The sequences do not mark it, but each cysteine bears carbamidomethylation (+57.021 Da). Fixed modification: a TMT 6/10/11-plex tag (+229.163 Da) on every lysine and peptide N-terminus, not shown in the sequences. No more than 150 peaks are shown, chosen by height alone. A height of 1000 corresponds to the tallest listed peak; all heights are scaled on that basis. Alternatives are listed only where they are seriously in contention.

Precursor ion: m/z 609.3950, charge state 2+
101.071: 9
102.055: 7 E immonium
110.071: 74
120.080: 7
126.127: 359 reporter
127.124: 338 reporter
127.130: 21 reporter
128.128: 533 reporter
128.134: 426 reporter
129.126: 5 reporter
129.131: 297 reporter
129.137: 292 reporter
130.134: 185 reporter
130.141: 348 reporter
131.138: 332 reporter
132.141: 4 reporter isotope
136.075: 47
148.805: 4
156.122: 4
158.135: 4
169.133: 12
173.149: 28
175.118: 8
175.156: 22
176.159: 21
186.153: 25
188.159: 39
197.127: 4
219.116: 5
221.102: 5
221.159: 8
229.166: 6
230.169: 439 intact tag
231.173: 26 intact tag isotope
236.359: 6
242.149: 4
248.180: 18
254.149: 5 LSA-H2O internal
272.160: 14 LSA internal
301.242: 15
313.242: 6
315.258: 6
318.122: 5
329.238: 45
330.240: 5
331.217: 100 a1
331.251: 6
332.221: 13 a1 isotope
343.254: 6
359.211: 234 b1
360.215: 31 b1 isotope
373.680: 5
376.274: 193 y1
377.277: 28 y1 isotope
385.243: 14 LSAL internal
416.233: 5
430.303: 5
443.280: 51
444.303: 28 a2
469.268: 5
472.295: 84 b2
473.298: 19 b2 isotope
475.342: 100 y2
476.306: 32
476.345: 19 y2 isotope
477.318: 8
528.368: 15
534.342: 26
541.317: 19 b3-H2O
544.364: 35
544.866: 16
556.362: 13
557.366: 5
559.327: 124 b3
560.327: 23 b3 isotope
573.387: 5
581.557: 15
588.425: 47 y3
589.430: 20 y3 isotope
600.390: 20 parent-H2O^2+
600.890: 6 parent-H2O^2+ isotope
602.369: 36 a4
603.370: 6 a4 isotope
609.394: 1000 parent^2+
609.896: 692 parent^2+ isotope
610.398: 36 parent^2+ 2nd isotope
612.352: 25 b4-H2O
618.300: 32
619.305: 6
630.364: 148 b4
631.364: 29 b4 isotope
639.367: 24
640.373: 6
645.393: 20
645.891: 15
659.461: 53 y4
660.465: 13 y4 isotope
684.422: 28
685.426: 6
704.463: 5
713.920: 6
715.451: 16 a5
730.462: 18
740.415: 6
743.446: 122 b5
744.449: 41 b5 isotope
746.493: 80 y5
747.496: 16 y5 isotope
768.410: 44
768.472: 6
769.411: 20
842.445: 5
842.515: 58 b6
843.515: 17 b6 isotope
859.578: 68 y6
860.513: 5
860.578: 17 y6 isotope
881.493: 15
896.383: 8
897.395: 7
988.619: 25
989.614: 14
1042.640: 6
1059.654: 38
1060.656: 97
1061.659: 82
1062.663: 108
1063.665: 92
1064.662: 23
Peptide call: ELSALVK - confident, 99%
Error: -3.5 ppm
Intensity explained: 83%
Backbone bonds with an ion: 6 of 6
From protein: Protein SGT1 homolog (Sugt1, Q9CX34)

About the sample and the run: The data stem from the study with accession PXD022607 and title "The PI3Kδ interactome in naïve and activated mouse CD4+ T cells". The biological source of the sample is Mus musculus. The sample: material: CD4+ T cell blasts; extract: streptavidin affinity purification; mixed: p110δ-AviTag vs control pull-down, unstimulated vs TCR-stimulated. Proteins were cut into peptides with trypsin. The fragmentation method was HCD, and the measurements were made on Q Exactive Plus.